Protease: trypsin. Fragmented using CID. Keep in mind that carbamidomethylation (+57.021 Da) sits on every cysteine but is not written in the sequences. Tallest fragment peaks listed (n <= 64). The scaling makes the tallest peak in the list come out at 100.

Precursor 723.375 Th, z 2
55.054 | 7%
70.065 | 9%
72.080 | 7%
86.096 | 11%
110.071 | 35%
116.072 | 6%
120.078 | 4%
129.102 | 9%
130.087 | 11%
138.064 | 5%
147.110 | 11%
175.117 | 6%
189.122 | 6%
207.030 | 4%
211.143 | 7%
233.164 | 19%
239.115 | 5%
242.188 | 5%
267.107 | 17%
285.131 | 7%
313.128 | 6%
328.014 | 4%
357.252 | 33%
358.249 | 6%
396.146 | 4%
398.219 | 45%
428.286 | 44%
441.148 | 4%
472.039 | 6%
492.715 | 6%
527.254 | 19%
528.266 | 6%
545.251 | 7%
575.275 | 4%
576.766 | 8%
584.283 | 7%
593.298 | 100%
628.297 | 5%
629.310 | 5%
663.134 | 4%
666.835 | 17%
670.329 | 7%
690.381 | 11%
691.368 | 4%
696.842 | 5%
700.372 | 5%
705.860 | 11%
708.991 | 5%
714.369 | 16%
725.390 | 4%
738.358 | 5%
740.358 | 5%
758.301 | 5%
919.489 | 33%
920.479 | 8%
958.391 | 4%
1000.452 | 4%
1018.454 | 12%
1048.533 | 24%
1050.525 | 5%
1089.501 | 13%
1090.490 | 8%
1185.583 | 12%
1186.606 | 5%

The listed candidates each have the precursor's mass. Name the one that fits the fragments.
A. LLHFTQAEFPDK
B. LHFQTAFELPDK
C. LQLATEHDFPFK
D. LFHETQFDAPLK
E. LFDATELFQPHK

LFHETQFDAPLK, candidate D. Matched b and y ion counts: 1 for A, 4 for B, 2 for C, 14 for D and 3 for E.

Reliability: 99%
Ion assignments:
  593.298 y10²⁺
  398.219 b3
  428.286 y4
  110.071 Imm-H
  919.489 y8
  357.252 y3
  1048.533 y9
  527.254 b4
  233.164 a2
  267.107 internal HE
  666.835 y11²⁺
  714.369 p-H2O²⁺
  1089.501 b9
  1185.583 y10
  1018.454 b8
  86.096 Imm-L/I
  690.381 y6
  130.087 y1-NH3
  129.102 y1-H2O
  70.065 Imm-P
  545.251 b9²⁺
  211.143 internal PL
  584.283 y10-H2O²⁺
  239.115 internal HE-CO
  628.297 b5
  242.188 y2-H2O
  738.358 b6-H2O
  1000.452 b8-H2O
  120.078 Imm-F